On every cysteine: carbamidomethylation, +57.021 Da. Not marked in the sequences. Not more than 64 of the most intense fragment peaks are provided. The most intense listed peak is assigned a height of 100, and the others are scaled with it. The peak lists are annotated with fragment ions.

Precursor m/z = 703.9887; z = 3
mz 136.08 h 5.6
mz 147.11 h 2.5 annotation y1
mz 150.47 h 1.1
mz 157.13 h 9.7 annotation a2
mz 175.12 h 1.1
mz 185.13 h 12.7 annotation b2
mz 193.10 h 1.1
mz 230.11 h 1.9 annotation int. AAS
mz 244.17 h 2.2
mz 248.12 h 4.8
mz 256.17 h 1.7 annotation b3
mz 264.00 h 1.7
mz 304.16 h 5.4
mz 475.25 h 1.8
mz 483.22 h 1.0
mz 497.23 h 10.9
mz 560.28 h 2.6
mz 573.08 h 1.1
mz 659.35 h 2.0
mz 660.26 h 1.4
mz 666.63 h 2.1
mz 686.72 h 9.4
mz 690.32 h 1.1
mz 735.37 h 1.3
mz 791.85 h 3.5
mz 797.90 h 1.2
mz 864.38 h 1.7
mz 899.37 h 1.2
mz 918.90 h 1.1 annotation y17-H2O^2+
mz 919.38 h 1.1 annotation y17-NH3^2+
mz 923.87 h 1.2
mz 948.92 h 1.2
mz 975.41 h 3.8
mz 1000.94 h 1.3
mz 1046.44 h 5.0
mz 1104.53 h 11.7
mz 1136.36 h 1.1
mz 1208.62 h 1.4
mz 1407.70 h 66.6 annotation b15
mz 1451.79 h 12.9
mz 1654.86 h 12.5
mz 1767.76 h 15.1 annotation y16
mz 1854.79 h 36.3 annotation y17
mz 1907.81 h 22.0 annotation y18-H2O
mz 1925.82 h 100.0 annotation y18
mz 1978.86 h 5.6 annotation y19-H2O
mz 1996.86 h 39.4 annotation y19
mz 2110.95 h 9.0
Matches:
- LAASGEGGLQELSGHFENQK plus a calcium ion in place of two protons (+37.947 Da), site not determined (30%)
- another sequence or form (70%)

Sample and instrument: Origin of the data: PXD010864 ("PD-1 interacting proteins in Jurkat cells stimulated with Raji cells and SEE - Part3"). Taxon: Homo sapiens. Recorded for this sample: strain: Jurkat T cells with Raji B cells; material: cell lysate; extract: Strep-Tactin affinity purification of PD-1 complexes. Enzymatic digestion was performed using trypsin. For these measurements the instrument was Orbitrap Fusion Lumos. Fragments with a clear isotope pattern were recalculated as singly charged ions.